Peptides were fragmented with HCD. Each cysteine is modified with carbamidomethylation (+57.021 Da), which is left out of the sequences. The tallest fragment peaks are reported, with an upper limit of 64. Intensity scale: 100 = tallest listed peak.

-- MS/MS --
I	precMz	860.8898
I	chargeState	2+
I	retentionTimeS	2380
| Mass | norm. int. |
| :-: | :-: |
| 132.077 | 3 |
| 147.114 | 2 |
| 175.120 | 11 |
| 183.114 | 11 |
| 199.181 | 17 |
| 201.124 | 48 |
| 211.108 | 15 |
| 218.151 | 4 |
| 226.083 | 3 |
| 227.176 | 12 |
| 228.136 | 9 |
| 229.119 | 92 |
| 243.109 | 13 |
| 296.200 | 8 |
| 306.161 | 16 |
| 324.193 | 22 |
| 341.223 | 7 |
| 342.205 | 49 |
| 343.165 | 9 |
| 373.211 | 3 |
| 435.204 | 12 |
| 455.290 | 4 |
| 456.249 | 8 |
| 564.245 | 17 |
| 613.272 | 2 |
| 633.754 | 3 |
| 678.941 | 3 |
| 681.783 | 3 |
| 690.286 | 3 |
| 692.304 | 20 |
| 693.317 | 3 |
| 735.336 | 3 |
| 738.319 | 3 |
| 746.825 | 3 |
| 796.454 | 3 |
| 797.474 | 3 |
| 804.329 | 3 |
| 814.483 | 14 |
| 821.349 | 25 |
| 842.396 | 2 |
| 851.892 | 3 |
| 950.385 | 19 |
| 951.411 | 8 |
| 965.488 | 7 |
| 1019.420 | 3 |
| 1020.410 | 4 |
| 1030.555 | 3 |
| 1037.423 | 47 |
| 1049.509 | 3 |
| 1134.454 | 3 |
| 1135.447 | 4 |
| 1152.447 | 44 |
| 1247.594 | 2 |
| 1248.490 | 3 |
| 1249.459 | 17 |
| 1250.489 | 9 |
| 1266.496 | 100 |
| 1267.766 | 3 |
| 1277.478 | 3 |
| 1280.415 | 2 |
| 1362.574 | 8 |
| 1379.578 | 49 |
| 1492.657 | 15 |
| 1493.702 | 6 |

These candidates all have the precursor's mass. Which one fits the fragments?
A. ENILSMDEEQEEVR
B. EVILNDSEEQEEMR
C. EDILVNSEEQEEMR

The answer is B, EVILNDSEEQEEMR. b and y ions that find a matching peak: 1 for A, 18 for B and 8 for C.

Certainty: 99%
Annotated peaks: 175.120 y1, 199.181 internal IL-CO, 201.124 a2, 211.108 b2-H2O, 227.176 internal IL, 228.136 internal LN, 229.119 b2, 306.161 y2, 324.193 b3-H2O, 342.205 b3, 435.204 y3, 455.290 b4, 456.249 internal ILND, 564.245 y4, 633.754 y10++, 681.783 y11-NH3++, 690.286 y11++, 692.304 y5, 738.319 y12-NH3++, 746.825 y12++, 804.329 y6-NH3, 821.349 y6, 851.892 parent-H2O++, 950.385 y7, 1019.420 y8-H2O, 1020.410 y8-NH3, 1037.423 y8, 1134.454 y9-H2O, 1135.447 y9-H2O isotope, 1152.447 y9, 1248.490 y10-H2O, 1249.459 y10-NH3, 1266.496 y10, 1362.574 y11-NH3, 1379.578 y11, 1492.657 y12